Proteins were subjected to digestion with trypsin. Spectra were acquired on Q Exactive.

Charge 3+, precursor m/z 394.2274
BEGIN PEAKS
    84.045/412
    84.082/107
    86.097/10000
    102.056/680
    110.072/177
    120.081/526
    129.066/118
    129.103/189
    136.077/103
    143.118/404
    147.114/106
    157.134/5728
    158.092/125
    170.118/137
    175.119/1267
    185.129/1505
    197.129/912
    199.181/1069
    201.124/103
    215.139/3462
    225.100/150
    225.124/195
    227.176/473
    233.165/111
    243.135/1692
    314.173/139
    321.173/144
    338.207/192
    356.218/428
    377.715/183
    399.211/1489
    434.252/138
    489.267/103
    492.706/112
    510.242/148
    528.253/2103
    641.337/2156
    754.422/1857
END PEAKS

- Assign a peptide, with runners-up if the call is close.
  ALEILLESHR [0.99]

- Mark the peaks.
  84.045 imm E-H2O | 86.097 imm L/I | 102.056 imm E | 110.072 imm H | 157.134 a2 | 158.092 y1-NH3 | 175.119 y1 | 185.129 b2 | 199.181 int IL-CO | 215.139 int LE-CO | 225.100 int SH | 225.124 int LE-H2O | 227.176 int IL | 243.135 int LE | 314.173 b3 | 321.173 y5++ | 338.207 int LEI-H2O | 356.218 int LEI | 377.715 y6++ | 399.211 y3 | 510.242 y4-H2O | 528.253 y4 | 641.337 y5 | 754.422 y6

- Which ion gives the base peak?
  m/z 86.097 corresponds to imm L/I, i.e. the immonium ion of leucine or isoleucine.

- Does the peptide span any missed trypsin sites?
  Missed cleavages: none.

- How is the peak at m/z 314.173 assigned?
  The peak at m/z 314.173 belongs to b3, i.e. the first 3 residues (ALE), charge 1+.